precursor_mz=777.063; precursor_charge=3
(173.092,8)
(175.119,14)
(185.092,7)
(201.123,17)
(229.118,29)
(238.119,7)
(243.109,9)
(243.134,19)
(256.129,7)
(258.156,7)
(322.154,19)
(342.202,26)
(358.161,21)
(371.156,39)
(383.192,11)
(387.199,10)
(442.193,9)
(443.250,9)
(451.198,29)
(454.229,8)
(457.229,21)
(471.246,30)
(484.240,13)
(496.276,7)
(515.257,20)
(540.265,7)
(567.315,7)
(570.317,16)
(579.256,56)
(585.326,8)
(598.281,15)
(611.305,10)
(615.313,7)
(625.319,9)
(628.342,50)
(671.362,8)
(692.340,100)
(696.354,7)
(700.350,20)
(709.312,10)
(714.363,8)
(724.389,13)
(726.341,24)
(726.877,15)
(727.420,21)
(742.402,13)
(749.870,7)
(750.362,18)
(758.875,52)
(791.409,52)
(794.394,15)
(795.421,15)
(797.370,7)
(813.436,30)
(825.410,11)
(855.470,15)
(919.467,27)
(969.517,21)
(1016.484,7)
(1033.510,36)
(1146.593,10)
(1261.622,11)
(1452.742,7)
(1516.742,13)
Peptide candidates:
  LDIEVTAAPSADLNQVLQEM(ox)R (prob. 0.99)
Modified residues: oxidation on M20; Theoretical neutral mass: 2328.1631 Da; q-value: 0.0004; Precursor neutral mass: 2328.167 Da; Order not shown by the fragments: L1-D2, P9-A11
Assignments: {"692.340": "y5", "579.256": "y4", "791.409": "y6", "758.875": "y13++", "628.342": "y5-CH4SO", "371.156": "internal-PSAD", "1033.510": "y8", "471.246": "b4", "813.436": "b8", "451.198": "y3", "229.118": "b2", "919.467": "y7", "342.202": "b3", "457.229": "internal-DIEV", "969.517": "y8-CH4SO", "358.161": "internal-DIE", "515.257": "y4-CH4SO", "322.154": "y2", "243.134": "internal-IE", "750.362": "y13-NH3++", "201.123": "a2", "570.317": "b5", "855.470": "y7-CH4SO", "726.877": "y13-CH4SO++", "795.421": "b8-H2O", "598.281": "internal-PSADLN", "794.394": "y14++", "175.119": "y1", "724.389": "b7-H2O", "1516.742": "y13", "742.402": "b7", "484.240": "internal-PSADL", "1261.622": "y10", "387.199": "y6-H2O++", "1146.593": "y9", "443.250": "a4", "243.109": "internal-NQ", "173.092": "internal-TA", "671.362": "b6", "1016.484": "y8-NH3", "256.129": "internal-APS", "238.119": "internal-APS-H2O", "258.156": "y2-CH4SO", "185.092": "internal-PS", "1452.742": "y13-CH4SO", "749.870": "y13-H2O++"}

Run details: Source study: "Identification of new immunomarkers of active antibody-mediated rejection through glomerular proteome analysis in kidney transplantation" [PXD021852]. Sampled organism(s): Homo sapiens. Fifty glomerular sections laser-microdissected from FFPE biopsies; formalin cross-link reversal, short SDS-PAGE, in-gel trypsin digestion; nanoLC C18 50 cm, 55 min gradient, Orbitrap Fusion Lumos positive DDA HCD; Mascot search, label-free XIC quantification. Protease: trypsin. Instrument | Orbitrap Fusion Lumos.